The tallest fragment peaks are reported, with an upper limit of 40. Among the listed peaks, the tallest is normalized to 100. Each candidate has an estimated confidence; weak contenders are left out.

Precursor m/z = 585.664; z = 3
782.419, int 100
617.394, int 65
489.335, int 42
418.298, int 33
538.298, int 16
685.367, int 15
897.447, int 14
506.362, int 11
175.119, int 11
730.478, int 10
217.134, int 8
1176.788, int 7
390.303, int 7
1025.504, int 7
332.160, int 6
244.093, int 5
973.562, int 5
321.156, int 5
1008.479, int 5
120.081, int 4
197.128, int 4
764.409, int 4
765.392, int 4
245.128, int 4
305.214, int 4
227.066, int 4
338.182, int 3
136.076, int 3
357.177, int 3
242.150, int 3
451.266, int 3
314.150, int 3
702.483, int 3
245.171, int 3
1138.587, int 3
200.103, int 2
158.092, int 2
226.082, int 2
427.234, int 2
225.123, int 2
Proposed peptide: (+304.21)-LAQLQDPFSLYR (prob. 99%)
PTMs: a TMTpro tag on the N-terminus; Calculated monoisotopic mass: 1753.9688 Da; Intensity explained: 92%; Bond coverage: 11 of 11; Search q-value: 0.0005; Stretches of unproven order: none
Labelled peaks:
| m/z | ion |
|---|---|
| 175.119 | y1 |
| 338.182 | y2 |
| 451.266 | y3 |
| 538.298 | y4 |
| 685.367 | y5 |
| 782.419 | y6 |
| 897.447 | y7 |
| 1025.504 | y8 |
| 1138.587 | y9 |
| 418.298 | b1 |
| 489.335 | b2 |
| 617.394 | b3 |
| 730.478 | b4 |
| 973.562 | b6 |
| 158.092 | y1-NH3 |
| 321.156 | y2-NH3 |
| 764.409 | y6-H2O |
| 765.392 | y6-NH3 |
| 1008.479 | y8-NH3 |
| 390.303 | a1 |
| 702.483 | a4 |
| 200.103 | int(AQ) |
| 217.134 | int(PF-CO) |
| 242.150 | int(QL) |
| 244.093 | int(QD) |
| 245.128 | int(PF) |
| 314.150 | int(PFS-H2O) |
| 332.160 | int(PFS) |
| 357.177 | int(LQD) |
| 120.081 | imm(F) |
| 136.076 | imm(Y) |
| 305.214 | intact tag |

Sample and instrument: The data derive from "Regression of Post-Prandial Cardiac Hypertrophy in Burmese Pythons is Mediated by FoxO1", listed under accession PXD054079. Species: Python bivittatus. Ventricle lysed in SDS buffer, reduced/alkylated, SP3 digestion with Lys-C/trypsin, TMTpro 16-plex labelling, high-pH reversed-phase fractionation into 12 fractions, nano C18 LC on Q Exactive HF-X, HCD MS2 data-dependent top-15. Sample details: material: heart ventricle tissue; mixed: pooled feeding timepoints (TMT multiplex). Protease for the digest: trypsin. The mass spectrometer was Q Exactive HF-X. Peaks come from MaxQuant's processed lists, in which most multiply charged fragments are given as 1+.